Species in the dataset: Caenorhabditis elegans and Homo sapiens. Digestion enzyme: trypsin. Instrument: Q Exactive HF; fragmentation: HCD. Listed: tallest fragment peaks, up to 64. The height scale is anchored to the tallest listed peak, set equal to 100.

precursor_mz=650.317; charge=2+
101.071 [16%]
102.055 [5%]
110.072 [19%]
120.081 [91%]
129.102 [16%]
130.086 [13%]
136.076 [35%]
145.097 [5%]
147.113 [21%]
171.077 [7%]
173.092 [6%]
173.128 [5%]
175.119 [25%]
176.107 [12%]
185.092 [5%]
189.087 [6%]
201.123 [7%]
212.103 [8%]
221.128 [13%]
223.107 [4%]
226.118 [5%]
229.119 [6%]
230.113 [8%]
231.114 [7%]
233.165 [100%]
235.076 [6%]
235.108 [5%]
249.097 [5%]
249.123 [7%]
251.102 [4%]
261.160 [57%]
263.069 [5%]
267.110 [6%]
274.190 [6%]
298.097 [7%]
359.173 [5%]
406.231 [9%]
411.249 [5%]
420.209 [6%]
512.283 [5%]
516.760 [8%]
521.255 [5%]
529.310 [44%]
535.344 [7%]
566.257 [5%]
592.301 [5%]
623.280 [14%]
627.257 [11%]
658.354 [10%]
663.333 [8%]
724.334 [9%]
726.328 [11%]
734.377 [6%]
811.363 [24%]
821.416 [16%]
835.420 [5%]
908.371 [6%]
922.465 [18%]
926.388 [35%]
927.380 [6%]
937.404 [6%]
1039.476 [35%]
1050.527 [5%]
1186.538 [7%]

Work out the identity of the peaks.
Imm-F: 120.081
y1-H2O: 129.102
y1-NH3: 130.086
y1: 147.113
int ST-H2O: 171.077
int ST: 189.087
int ID-CO: 201.123
int ID: 229.119
a2: 233.165
b2: 261.160
y4: 406.231
y5: 566.257
y6: 623.280
y7: 724.334
b7: 734.377
y8: 811.363
y9-H2O: 908.371
y9: 926.388
y10: 1039.476
y11: 1186.538

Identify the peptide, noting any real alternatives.
IFIDSTGC(cam)GTTK [confident, 99%]

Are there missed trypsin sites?
No missed sites.